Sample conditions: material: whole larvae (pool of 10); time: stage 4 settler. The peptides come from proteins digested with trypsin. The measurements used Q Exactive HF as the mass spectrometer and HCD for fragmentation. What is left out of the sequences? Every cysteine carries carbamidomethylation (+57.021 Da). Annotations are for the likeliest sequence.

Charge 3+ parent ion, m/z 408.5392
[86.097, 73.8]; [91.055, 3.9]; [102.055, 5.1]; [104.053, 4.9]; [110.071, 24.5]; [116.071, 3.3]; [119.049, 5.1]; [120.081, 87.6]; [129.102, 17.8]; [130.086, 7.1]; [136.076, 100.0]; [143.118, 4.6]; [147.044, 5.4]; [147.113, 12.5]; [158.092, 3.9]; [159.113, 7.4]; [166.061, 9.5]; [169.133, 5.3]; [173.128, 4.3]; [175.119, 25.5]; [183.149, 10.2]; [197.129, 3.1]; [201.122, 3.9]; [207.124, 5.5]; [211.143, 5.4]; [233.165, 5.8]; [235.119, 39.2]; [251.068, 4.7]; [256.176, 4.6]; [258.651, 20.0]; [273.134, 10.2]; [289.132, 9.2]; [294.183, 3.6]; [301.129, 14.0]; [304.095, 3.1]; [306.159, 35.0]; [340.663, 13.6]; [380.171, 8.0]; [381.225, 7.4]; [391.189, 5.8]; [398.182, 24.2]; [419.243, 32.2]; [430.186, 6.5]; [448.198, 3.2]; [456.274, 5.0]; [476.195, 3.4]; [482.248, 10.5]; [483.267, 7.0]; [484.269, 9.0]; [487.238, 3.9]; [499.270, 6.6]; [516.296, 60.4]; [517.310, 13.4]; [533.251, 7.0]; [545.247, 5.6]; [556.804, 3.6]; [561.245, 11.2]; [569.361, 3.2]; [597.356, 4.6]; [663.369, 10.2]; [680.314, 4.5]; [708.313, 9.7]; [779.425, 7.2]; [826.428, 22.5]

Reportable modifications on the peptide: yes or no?
No, none to report.

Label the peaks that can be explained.
- 175.119: y1 +R
- 306.159: y2 +M
- 419.243: y3 +I
- 516.296: y4 +P
- 258.651: y4++
- 663.369: y5 +F
- 826.428: y6 +Y
- 482.248: y7++ +H
- 398.182: b3 +YPH
- 561.245: b4 +Y
- 708.313: b5 +F
- 158.092: y1-NH3
- 289.132: y2-NH3
- 499.270: y4-NH3
- 380.171: b3-H2O
- 533.251: a4
- 680.314: a5
- 183.149: internal PI-CO
- 207.124: internal PH-CO
- 211.143: internal PI
- 235.119: internal PH
- 273.134: internal HY-CO
- 301.129: internal HY
- 448.198: internal HYF
- 545.247: internal PHYF
- 86.097: imm L/I
- 104.053: imm M
- 110.071: imm H
- 120.081: imm F
- 136.076: imm Y

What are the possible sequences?
YPHYFPIMR [secure]

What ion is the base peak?
Peak at m/z 136.076, assigned imm Y: the immonium ion of tyrosine.